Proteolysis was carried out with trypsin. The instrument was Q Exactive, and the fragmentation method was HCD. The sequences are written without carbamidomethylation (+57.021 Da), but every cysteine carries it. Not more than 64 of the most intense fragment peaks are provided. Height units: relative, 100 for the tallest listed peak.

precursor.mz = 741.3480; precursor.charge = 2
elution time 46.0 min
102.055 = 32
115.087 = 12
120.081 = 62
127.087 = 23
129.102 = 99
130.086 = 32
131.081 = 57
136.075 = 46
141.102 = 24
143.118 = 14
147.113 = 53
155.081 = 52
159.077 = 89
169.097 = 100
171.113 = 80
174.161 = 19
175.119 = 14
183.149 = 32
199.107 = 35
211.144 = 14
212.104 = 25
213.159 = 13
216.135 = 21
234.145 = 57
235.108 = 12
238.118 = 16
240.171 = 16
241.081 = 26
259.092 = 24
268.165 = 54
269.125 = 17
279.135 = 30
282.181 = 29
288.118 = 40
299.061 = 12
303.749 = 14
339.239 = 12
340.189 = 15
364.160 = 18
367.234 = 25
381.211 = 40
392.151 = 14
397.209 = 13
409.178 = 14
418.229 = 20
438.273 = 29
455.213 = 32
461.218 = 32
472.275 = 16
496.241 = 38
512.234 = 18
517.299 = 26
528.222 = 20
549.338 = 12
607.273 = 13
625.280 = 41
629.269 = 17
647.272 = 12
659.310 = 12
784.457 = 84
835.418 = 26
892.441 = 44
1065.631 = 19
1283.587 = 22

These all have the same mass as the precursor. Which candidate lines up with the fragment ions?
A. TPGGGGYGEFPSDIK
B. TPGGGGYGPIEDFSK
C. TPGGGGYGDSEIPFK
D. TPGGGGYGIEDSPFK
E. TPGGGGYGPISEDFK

The answer is B.

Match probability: 99%
Fragment matches: 147.113 -> y1 | 234.145 -> y2 | 381.211 -> y3 | 496.241 -> y4 | 625.280 -> y5 | 835.418 -> y7 | 892.441 -> y8 | 1283.587 -> y13 | 199.107 -> b2 | 647.272 -> b8 | 129.102 -> y1-H2O | 130.086 -> y1-NH3 | 216.135 -> y2-H2O | 607.273 -> y5-H2O | 238.118 -> b3-H2O | 409.178 -> b6-H2O | 629.269 -> b8-H2O | 171.113 -> a2 | 212.104 -> internal PGG | 268.165 -> internal GPI | 269.125 -> internal PGGG | 340.189 -> internal PIE | 397.209 -> internal GPIE | 455.213 -> internal PIED | 102.055 -> immonium E | 120.081 -> immonium F | 136.075 -> immonium Y
Likely also present: SAEEPAIPAVVAAEK (2+), giving 159.077 -> b2 | 288.118 -> b3 | 418.229 -> y4 | 517.299 -> y5 | 784.457 -> y8 | 1065.631 -> y11